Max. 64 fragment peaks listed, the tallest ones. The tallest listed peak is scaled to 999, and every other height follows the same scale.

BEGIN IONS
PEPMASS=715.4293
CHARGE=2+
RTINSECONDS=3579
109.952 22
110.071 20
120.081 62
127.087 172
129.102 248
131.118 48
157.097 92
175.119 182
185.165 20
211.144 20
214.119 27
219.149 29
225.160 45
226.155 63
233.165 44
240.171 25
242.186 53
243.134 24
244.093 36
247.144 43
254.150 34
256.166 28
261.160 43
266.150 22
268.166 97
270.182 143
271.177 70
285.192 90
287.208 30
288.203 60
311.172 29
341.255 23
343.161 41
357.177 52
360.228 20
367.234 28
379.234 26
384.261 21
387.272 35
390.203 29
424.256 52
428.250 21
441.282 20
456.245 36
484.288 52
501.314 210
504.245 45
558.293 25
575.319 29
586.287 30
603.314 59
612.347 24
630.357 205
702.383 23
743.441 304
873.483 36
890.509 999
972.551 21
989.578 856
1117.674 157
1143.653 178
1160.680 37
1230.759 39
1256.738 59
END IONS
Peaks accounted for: 120.081: immonium F, 129.102: a2, 157.097: b2, 175.119: y1, 214.119: internal NV, 219.149: internal VF-28, 233.165: internal FL-28, 242.186: a3, 243.134: internal LE, 244.093: internal EN, 247.144: internal VF, 261.160: internal FL, 270.182: b3, 271.177: y2-17, 285.192: internal LK[Carbamyl], 288.203: y2, 343.161: internal ENV, 357.177: internal LEN, 360.228: internal VFL, 384.261: internal VLK[Carbamyl], 387.272: y3, 390.203: internal FLE, 424.256: b4-17, 441.282: b4, 456.245: internal LENV, 484.288: y4-17, 501.314: y4, 504.245: internal FLEN, 612.347: y5-18, 630.357: y5, 743.441: y6, 873.483: y7-17, 890.509: y7, 972.551: y8-17, 989.578: y8, 1143.653: y9-17, 1160.680: y9, 1256.738: y10-17
Proposed peptide: GVLK[Carbamyl]VFLENVIR
ID confidence: highly likely, 90%
Mods: carbamylation on K4 | Error: -0.9 ppm | Share of listed intensity explained: 80% | Bond coverage: 10 of 11 | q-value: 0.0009 | Protein match: Histone H4 (O3P69_016236, A0AAW0S9L5) | Protein's organism: Scylla paramamosain | Neutral mass: 1428.844 Da

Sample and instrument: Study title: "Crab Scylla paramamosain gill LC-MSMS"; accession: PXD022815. Derived from Scylla paramamosain. The digesting enzyme was trypsin. Instrument: Orbitrap Fusion Lumos (fragmentation by HCD).